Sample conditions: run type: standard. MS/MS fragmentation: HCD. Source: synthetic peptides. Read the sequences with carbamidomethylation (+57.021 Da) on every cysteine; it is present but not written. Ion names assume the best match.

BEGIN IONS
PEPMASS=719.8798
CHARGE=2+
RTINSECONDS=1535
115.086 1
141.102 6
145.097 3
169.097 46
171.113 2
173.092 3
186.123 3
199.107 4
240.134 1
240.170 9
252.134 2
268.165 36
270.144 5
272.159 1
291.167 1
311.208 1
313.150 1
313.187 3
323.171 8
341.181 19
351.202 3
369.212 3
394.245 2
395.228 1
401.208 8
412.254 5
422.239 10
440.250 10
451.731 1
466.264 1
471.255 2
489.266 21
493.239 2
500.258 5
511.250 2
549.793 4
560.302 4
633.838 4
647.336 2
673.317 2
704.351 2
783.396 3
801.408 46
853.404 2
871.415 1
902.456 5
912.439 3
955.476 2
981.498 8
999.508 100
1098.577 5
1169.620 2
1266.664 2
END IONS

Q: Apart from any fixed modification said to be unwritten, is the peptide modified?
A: No, none to report.

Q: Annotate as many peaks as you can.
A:
- y3 +GSK, 291.167
- y5 +PT, 489.266
- y6 +A, 560.302
- y7 +S, 647.336
- y8 +G, 704.351
- y9 +P, 801.408
- y9^2, 401.208
- y10 +T, 902.456
- y10^2, 451.731
- y11 +P, 999.508
- y11^2, 500.258
- y12 +V, 1098.577
- y12^2, 549.793
- y13 +A, 1169.620
- y14 +P, 1266.664
- y14^2, 633.838
- b2 +TA, 173.092
- b3 +P, 270.144
- b4 +A, 341.181
- b5 +V, 440.250
- y5-H2O, 471.255
- y9-H2O, 783.396
- y11-H2O, 981.498
- b3-H2O, 252.134
- b4-H2O, 323.171
- b5-H2O, 422.239
- a2, 145.097
- a4, 313.187
- a5, 412.254
- internal-AP-CO, 141.102
- internal-AP, 169.097
- internal-AV, 171.113
- internal-PT, 199.107
- internal-APA, 240.134
- internal-PAV, 268.165
- internal-PGSA, 313.150
- internal-AVPT, 369.212
- internal-VPTP, 395.228
- internal-PAVPT, 466.264
- internal-PTPGSA, 511.250

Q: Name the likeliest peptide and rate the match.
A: TAPAVPTPGSAPTGSK
Conf.: 99%

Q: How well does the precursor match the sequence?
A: Theoretical m/z 719.8805; mass error -0.9 ppm.

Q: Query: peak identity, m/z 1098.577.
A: m/z 1098.577 = y12; the last 12 residues (VPTPGSAPTGSK), charge 1+.